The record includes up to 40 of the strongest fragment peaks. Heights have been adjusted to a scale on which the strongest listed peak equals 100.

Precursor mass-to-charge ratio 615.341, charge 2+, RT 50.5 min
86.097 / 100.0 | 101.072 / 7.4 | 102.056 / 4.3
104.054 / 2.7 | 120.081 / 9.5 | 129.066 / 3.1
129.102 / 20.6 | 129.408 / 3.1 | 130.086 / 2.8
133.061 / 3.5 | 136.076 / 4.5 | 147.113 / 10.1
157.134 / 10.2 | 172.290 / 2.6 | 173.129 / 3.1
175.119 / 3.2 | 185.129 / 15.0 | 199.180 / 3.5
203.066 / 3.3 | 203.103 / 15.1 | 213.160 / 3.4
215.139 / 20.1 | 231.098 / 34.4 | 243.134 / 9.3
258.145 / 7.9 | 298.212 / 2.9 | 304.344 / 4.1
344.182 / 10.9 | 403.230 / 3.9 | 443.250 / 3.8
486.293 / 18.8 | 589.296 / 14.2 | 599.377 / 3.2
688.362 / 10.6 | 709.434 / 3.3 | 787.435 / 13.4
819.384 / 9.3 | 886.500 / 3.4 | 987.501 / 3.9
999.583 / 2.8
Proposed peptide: TELVVVGEGAGAK
Conf.: near certain, 99%
Calculated mass: 1228.6663 Da; Explained intensity: 74%; Observed mass: 1228.667 Da; Residues whose order the peaks leave open: T1-E2, G7-E8, G9-A12
Assignments:
86.097 / 100.0 [immonium L/I] | 101.072 / 7.4 [int(GA-28)] | 102.056 / 4.3 [immonium E]
104.054 / 2.7 [unknown] | 120.081 / 9.5 [unknown] | 129.066 / 3.1 [int(GA)]
129.102 / 20.6 [y1-18] | 129.408 / 3.1 [unknown] | 130.086 / 2.8 [y1-17]
133.061 / 3.5 [unknown] | 136.076 / 4.5 [unknown] | 147.113 / 10.1 [y1]
157.134 / 10.2 [unknown] | 172.290 / 2.6 [unknown] | 173.129 / 3.1 [unknown]
175.119 / 3.2 [unknown] | 185.129 / 15.0 [unknown] | 199.180 / 3.5 [unknown]
203.066 / 3.3 [unknown] | 203.103 / 15.1 [a2] | 213.160 / 3.4 [int(LV)]
215.139 / 20.1 [int(EL-28)] | 231.098 / 34.4 [b2] | 243.134 / 9.3 [int(EL)]
258.145 / 7.9 [y3-17] | 298.212 / 2.9 [int(VVV)] | 304.344 / 4.1 [unknown]
344.182 / 10.9 [b3] | 403.230 / 3.9 [y5] | 443.250 / 3.8 [b4]
486.293 / 18.8 [unknown] | 589.296 / 14.2 [y7] | 599.377 / 3.2 [unknown]
688.362 / 10.6 [y8] | 709.434 / 3.3 [unknown] | 787.435 / 13.4 [y9]
819.384 / 9.3 [unknown] | 886.500 / 3.4 [y10] | 987.501 / 3.9 [unknown]
999.583 / 2.8 [y11]

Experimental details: The peptides result from digestion with trypsin. Run on Q Exactive.